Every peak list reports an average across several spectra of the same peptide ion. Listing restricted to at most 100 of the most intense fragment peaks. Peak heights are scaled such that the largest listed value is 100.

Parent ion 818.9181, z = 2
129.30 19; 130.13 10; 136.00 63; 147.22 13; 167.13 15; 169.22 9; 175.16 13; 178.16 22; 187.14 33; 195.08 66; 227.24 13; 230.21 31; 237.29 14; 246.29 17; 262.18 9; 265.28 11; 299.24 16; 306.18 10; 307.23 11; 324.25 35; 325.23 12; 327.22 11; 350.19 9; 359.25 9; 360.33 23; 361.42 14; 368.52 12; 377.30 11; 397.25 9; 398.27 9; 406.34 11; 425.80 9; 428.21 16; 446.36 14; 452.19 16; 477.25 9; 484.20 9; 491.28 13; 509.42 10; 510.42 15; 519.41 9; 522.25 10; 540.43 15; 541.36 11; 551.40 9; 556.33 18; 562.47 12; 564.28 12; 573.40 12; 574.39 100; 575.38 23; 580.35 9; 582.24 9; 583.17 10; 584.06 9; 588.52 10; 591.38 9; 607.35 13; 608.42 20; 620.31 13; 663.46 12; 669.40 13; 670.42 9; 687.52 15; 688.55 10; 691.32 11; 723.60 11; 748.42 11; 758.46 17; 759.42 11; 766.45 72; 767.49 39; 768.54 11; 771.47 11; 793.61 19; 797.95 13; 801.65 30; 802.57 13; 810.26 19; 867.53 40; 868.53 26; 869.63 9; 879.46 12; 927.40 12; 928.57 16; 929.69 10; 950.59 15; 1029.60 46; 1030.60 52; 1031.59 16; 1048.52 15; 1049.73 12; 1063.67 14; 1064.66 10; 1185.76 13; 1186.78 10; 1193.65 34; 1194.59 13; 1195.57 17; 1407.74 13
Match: GHEQGVTGIALPAGSDK (99%)
Monoisotopic mass: 1635.8216 Da; Bonds covered: 14 of 16; Stretches of unproven order: G1-H2, G14-S15
Peaks accounted for:
- y1, 147.22
- a2, 167.13
- b2, 195.08
- y2, 262.18
- b3-H2O, 306.18
- b3, 324.25
- y4, 406.34
- b4, 452.19
- y5, 477.25
- b5-H2O, 491.28
- b5, 509.42
- y6-H2O, 556.33
- y6, 574.39
- y6 13C, 575.38
- a6, 580.35
- b6-NH3, 591.38
- b6, 608.42
- y7-H2O, 669.40
- y7, 687.52
- b7-H2O, 691.32
- b8-H2O, 748.42
- y8, 758.46
- b8, 766.45
- b8 13C, 767.49
- prec-H2O^2, 810.26
- b9, 879.46
- y10, 928.57
- y10 13C, 929.69
- b10, 950.59
- y11, 1029.60
- b11, 1063.67
- b11 13C, 1064.66
- y13, 1185.76
- y13 13C, 1186.78

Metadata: Material from Zea mays was analysed. How were the ions fragmented? By HCD. Fragment tolerance: 0.5 m/z.